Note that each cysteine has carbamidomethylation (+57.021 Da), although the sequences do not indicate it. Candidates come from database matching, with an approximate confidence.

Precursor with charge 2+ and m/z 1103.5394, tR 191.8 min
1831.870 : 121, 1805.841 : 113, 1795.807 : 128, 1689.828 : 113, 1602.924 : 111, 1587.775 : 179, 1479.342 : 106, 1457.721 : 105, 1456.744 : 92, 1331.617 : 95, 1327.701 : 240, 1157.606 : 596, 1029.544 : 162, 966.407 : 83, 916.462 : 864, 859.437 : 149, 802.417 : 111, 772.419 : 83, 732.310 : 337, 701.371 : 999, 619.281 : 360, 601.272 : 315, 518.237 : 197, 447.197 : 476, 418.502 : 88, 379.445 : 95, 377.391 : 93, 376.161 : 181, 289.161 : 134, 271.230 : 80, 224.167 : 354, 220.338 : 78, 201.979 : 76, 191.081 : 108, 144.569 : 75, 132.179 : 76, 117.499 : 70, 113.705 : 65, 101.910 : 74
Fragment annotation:
| m/z | ion |
|---|---|
| 701.37 | y6 |
| 916.46 | y9 |
| 1157.61 | y12 |
| 447.20 | b4 |
| 619.28 | b6 |
| 732.31 | b7-H2O |
| 601.27 | b6-H2O |
| 1327.70 | y14 |
| 518.24 | b5 |
| 376.16 | b3 |
| 1587.78 | y16 |
| 1029.54 | y10 |
| 859.44 | y8 |
| 289.16 | y2 |
| 802.42 | y7 |
| 191.08 | b1 |
| 1456.74 | y15 |
Call: (carb)-FGQAATMEGIGAIGGTPPAFNR
Assignment confidence: secure
Elemental formula: C96H148N28O30S; Error: +0.3 ppm; Matched intensity: 71%; Protein: Non-POU domain-containing octamer-binding protein (NONO, Q15233); Protein's organism: Homo sapiens; Order not fixed by the main ion series: G2-Q3, G9-I10, G11-A12, P17-F20, N21-R22

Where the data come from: The sample was obtained from Homo sapiens. The protein sample was treated with trypsin for digestion. These are HCD spectra.